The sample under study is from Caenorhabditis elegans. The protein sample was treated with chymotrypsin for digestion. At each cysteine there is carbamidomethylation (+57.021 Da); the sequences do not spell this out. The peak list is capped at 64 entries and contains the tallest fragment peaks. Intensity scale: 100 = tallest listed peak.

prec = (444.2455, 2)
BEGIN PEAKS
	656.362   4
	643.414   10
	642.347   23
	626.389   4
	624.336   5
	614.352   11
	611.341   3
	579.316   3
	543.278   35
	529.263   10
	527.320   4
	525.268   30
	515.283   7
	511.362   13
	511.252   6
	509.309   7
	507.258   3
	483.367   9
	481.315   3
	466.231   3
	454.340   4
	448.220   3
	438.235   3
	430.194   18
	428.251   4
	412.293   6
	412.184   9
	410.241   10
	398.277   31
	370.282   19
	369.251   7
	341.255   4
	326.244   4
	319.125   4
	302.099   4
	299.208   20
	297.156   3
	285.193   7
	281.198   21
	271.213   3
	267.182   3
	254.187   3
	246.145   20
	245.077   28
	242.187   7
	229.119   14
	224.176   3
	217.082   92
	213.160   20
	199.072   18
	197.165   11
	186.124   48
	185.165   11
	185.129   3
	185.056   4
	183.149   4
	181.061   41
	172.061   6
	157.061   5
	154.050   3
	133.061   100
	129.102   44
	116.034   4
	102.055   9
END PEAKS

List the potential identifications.
DEGKIVLN
Confidence in the match: secure, 99%

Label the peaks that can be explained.
133.061 → y1
217.082 → a2
186.124 → int. GK
543.278 → b5
398.277 → int. GKIV
525.268 → b5-H2O
245.077 → b2
642.347 → b6
246.145 → y2
299.208 → int. GKI
213.160 → int. IV
430.194 → b4
229.119 → y2-NH3
614.352 → a6
185.165 → int. IV-CO
643.414 → y6
412.184 → b4-H2O
102.055 → E immonium
515.283 → a5
242.187 → int. KI
624.336 → b6-H2O
341.255 → int. KIV
626.389 → y6-NH3
428.251 → int. EGKI
326.244 → int. IVL
302.099 → b3
454.340 → int. KIVL
116.034 → y1-NH3

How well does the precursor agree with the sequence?
Theoretical m/z 444.2453; mass error +0.5 ppm.

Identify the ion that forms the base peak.
m/z 133.061 corresponds to y1, i.e. the last residue (N), charge 1+.